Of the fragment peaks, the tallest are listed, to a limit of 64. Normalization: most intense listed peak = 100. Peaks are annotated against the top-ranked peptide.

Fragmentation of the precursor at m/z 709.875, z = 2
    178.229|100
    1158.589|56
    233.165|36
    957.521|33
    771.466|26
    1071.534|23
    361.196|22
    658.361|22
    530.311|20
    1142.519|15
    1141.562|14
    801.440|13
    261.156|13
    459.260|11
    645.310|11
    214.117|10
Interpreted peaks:
mz,ion
459.260,y4
530.311,y5
658.361,y6
957.521,y9
1071.534,y10
1158.589,y11
261.156,b2
1141.562,y11-NH3
233.165,a2
Proposed sequence: FLSNGELQAINGR
Chance of being right: 0.99
Chemical formula: C61H99N19O20
Share of listed intensity explained: 54%
From protein: C-phycocyanin alpha chain (cpcA, Q1XDA9)
Position in protein: 18-30
Precursor neutral mass: 1417.735 Da
Order taken from the database: F1-L2, G5-L7, I10-R13

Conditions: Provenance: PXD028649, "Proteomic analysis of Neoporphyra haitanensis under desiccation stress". The sample under study is from Pyropia haitanensis. Experimental condition: material: thalli; treatment: hydrated (control). Digestion protease: trypsin. MS2 spectra: HCD, acquired on Orbitrap Fusion Lumos.